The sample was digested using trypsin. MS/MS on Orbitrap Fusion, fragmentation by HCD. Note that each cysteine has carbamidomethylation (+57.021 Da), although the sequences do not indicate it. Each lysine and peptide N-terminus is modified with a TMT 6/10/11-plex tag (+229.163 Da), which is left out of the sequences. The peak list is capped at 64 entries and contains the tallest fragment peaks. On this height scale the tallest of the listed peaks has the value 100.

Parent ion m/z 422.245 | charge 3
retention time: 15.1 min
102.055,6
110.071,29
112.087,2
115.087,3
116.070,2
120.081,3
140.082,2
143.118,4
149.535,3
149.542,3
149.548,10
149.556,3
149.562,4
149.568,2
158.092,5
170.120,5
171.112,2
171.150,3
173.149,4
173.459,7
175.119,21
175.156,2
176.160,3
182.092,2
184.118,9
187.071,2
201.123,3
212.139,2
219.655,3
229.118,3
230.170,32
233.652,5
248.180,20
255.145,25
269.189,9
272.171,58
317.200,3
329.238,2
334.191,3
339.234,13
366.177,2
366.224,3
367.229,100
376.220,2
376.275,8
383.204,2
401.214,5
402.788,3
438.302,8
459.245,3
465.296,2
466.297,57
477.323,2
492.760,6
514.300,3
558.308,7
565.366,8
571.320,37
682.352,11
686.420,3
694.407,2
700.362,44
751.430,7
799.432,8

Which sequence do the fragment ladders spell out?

For precursor m/z 422.245 and charge 3+: neutral mass 1263.713 Da.

y ladder, starting at 19.018 for water plus a proton, read from the C-terminus:
y1 175.119: +156.101 = R
y2 272.171: +97.052 = P
y3 401.214: +129.043 = E
y4 514.300: +113.086 = L/I
y5 571.320: +57.020 = G
y6 700.362: +129.042 = E
y7 799.432: +99.070 = V
Taking the last y ion from MH+ leaves 465.29 = perhaps H + V, after taking off the terminal +229.16 (order unknown)

b series, N-terminal residue first, counted from a proton (1.007):
b1 367.229: +366.222 = H with the terminal +229.16
b2 466.297: +99.068 = V
b3 565.366: +99.069 = V
b4 694.407: +129.041 = E
b5 751.430: +57.023 = G

Match: HVVEGLEPR, calculated mass 1263.714 Da. The mass differences alone cannot distinguish L from I.

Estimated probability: 99%
Peak assignments:
mz,ion
367.229,b1
272.171,y2
466.297,b2
700.362,y6
571.320,y5
230.170,whole tag
110.071,imm. H
255.145,y2-NH3
175.119,y1
339.234,a1
682.352,y6-H2O
184.118,b1++
438.302,a2
799.432,y7
565.366,b3
751.430,b5
102.055,imm. E
233.652,b2++
401.214,y3
158.092,y1-NH3
143.118,int(GL-CO)
201.123,int(VE-CO)
229.118,int(VE)
514.300,y4
376.220,b5++
112.087,imm. R-NH3
383.204,y3-H2O
187.071,int(EG)
694.407,b4
171.112,int(GL)